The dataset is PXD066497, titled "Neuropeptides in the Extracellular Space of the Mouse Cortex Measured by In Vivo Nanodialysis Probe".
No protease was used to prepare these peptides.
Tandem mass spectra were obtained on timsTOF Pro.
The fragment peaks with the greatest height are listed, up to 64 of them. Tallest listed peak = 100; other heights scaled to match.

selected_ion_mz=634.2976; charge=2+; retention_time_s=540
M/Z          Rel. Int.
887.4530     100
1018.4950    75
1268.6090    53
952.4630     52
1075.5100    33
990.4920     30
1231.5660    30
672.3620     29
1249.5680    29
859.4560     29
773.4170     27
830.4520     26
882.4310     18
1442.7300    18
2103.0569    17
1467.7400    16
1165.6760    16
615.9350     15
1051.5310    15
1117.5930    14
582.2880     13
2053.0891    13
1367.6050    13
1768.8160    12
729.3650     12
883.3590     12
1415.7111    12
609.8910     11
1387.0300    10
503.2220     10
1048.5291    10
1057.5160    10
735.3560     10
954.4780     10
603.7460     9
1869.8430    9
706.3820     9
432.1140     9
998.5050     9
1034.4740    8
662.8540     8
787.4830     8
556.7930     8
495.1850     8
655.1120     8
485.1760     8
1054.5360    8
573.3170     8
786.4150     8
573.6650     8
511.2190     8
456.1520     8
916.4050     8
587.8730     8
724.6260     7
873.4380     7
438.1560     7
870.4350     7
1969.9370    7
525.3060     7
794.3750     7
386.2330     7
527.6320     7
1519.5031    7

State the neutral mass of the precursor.
Neutral mass: 1266.581 Da; formula: (m/z − 1.00728) × 2.

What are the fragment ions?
[(495.1850, "y6"), (672.3620, "b6"), (773.4170, "b7"), (830.4520, "b8"), (887.4530, "b9"), (1018.4950, "b10"), (1075.5100, "b11"), (525.3060, "b5-H2O"), (870.4350, "b9-NH3"), (1057.5160, "b11-H2O"), (859.4560, "a9")]

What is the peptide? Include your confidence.
VRLSSETGGMGSS
Chance of being right: 99%

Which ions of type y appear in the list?
y6.

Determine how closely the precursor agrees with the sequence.
Against the calculated m/z of 634.3010, the error is -5.3 ppm.

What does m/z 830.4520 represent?
At m/z 830.4520: b8, corresponding to the first 8 residues (VRLSSETG), charge 1+.

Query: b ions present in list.
b6, b7, b8, b9, b10 and b11.